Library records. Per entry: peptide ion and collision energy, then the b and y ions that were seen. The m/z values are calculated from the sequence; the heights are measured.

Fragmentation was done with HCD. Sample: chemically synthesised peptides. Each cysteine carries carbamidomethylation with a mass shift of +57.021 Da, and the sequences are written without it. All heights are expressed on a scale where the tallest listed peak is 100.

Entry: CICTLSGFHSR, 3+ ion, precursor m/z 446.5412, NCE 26
175.1190 11 (y1)
200.1086 12 (y3^2)
262.1510 21 (y2)
273.6428 6 (y4^2)
274.1220 31 (b2)
302.1535 9 (y5^2)
345.6695 25 (y6^2)
399.2099 28 (y3)
402.2116 21 (y7^2)
434.1526 7 (b3)
452.7354 23 (y8^2)
532.7507 85 (y9^2)
535.2003 8 (b4)
546.2783 14 (y4)
589.2928 7 (y10^2)
603.2997 50 (y5)
690.3318 100 (y6)
803.4158 48 (y7)
904.4636 15 (y8)

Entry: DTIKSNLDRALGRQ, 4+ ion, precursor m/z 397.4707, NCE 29
147.0764 4 (y1)
217.0819 7 (b2)
310.1823 1 (y8^3)
350.7143 15 (y6^2)
360.1990 11 (y3)
377.2073 3 (y10^3)
408.2278 35 (y7^2)
419.9056 21 (y11^3)
457.6003 12 (y12^3)
458.2609 4 (b4)
464.7698 21 (y8^2)
473.2831 3 (y4)
491.2828 5 (y13^3)
521.7913 11 (y9^2)
544.3202 3 (y5)
557.7962 1 (b10^2)
565.3073 100 (y10^2)
629.3547 44 (y11^2)

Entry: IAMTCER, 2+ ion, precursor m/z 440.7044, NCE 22
175.1190 2 (y1)
185.1284 49 (b2)
304.1616 1 (y2)
316.1689 3 (b3)
348.6438 22 (y5^2)
384.1624 2 (y6^2)
417.2166 2 (b4)
464.1922 8 (y3)
565.2399 32 (y4)
696.2803 100 (y5)
767.3174 54 (y6)

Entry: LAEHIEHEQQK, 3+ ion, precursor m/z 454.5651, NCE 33
147.1128 15 (y1)
185.1284 27 (b2)
275.1714 10 (y2)
335.1694 7 (y5^2)
399.6907 2 (y6^2)
403.2299 8 (y3)
415.7114 6 (b7^2)
451.2299 16 (b4)
456.2327 11 (y7^2)
480.2327 5 (b8^2)
524.7621 78 (y8^2)
532.2725 19 (y4)
544.2620 8 (b9^2)
564.3140 4 (b5)
589.2834 30 (y9^2)
608.2913 5 (b10^2)
624.8020 100 (y10^2)
669.3315 24 (y5)
693.3566 4 (b6)
798.3741 37 (y6)
830.4155 2 (b7)
911.4581 35 (y7)
959.4581 3 (b8)
1048.5171 4 (y8)
1087.5167 2 (b9)

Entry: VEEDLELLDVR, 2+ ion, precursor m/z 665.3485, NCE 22
175.1190 9 (y1)
229.1183 97 (b2)
274.1874 34 (y2)
358.1609 22 (b3)
389.2143 50 (y3)
473.1878 16 (b4)
502.2984 38 (y4)
551.2930 14 (y9^2)
586.2719 27 (b5)
615.3824 52 (y5)
615.8143 10 (y10^2)
715.3145 23 (b6)
744.4250 65 (y6)
828.3986 23 (b7)
857.5091 26 (y7)
941.4826 21 (b8)
972.5360 38 (y8)
1056.5095 11 (b9)
1101.5786 100 (y9)
1155.5780 5 (b10)
1230.6212 11 (y10)

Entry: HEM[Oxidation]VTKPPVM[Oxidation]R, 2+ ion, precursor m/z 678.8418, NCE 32
175.1190 7 (y1)
267.1088 46 (b2)
414.1442 14 (b3)
513.2126 18 (b4)
518.2755 7 (y4)
545.7910 8 (y9^2)
610.3123 14 (y10^2)
615.3283 100 (y5)
742.3552 16 (b6)
743.4233 7 (y6)
844.4709 24 (y7)
943.5394 9 (y8)
1090.5747 15 (y9)
1219.6173 7 (y10)

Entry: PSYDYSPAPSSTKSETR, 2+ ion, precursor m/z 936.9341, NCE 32
175.1190 2 (y1)
185.0921 11 (b2)
276.1666 16 (y2)
348.1554 5 (b3)
463.1823 46 (b4)
492.2412 6 (y4)
496.7540 6 (y9^2)
580.7990 8 (y11^2)
620.3362 2 (y5)
624.3149 7 (y12^2)
626.2457 14 (b5)
705.8466 9 (y13^2)
713.2777 18 (b6)
763.3601 2 (y14^2)
808.4159 4 (y7)
810.3304 2 (b7)
844.8917 8 (y15^2)
881.3676 8 (b8)
888.4078 5 (y16^2)
895.4479 5 (y8)
992.5007 51 (y9)
1063.5378 10 (y10)
1160.5906 100 (y11)
1247.6227 38 (y12)
1410.6859 11 (y13)
1525.7129 2 (y14)

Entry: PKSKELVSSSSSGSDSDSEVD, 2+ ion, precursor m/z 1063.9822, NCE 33
134.0448 8 (y1)
226.1550 35 (b2)
233.1132 25 (y2)
313.1870 13 (b3)
441.2820 12 (b4)
570.3246 17 (b5)
683.4086 43 (b6)
738.8625 19 (b15^2)
782.4771 100 (b7)
839.8920 33 (b17^2)
869.5091 30 (b8)
883.4080 40 (b18^2)
947.9293 87 (b19^2)
956.5411 15 (b9)
997.4634 48 (b20^2)
1043.5731 15 (b10)
1217.6372 14 (b12)
1274.6587 7 (b13)
1476.7177 13 (b15)